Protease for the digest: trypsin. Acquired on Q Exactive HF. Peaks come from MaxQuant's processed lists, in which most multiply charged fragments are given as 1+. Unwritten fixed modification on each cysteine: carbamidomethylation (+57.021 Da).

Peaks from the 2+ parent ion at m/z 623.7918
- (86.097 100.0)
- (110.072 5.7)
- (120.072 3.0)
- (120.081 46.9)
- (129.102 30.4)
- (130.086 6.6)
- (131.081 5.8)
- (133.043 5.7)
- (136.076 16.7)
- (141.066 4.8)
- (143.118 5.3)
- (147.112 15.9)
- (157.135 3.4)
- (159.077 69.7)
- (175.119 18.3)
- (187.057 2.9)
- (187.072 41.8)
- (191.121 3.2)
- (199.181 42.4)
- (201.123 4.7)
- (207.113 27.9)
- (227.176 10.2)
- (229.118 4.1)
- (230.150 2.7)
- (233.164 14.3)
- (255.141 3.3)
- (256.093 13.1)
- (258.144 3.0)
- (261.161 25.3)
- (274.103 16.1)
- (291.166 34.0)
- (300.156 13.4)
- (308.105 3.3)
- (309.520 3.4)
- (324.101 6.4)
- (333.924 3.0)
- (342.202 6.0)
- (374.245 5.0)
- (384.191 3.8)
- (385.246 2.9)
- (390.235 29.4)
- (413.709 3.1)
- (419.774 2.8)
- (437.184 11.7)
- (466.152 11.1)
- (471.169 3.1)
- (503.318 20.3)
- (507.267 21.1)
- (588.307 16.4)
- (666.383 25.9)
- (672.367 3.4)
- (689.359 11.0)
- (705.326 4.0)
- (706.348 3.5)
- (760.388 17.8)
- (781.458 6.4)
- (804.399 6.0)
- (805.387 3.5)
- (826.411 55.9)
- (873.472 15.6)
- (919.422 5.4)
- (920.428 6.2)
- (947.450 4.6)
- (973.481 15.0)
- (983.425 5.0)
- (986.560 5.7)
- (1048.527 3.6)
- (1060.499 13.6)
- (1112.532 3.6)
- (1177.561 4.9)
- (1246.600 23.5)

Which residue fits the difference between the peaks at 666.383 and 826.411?
It works out to 160.028, which fits cysteine (C) with carbamidomethylation (residue mass 160.031).

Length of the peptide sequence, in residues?
Number of residues: 11.

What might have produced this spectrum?
* DASFCYLVGSK - 99%

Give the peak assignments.
86.10 -> immonium L/I; 159.08 -> a(2); 826.41 -> y(7); 120.08 -> immonium F; 187.07 -> b(2); 291.17 -> y(3); 129.10 -> y(1)-H2O; 390.24 -> y(4); 666.38 -> y(6); 503.32 -> y(5); 136.08 -> immonium Y; 274.10 -> b(3); 147.11 -> y(1); 973.48 -> y(8); 256.09 -> b(3)-H2O; 437.18 -> int. CYL; 130.09 -> y(1)-NH3; 324.10 -> int. CY; 133.04 -> immonium C(cam); 308.11 -> int. FC; 471.17 -> int. FCY; 413.71 -> y(7)²⁺

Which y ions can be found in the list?
y1, y3, y4, y5, y6, y7 and y8.

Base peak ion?
You are looking at immonium L/I at m/z 86.097, which corresponds to the immonium ion of leucine or isoleucine.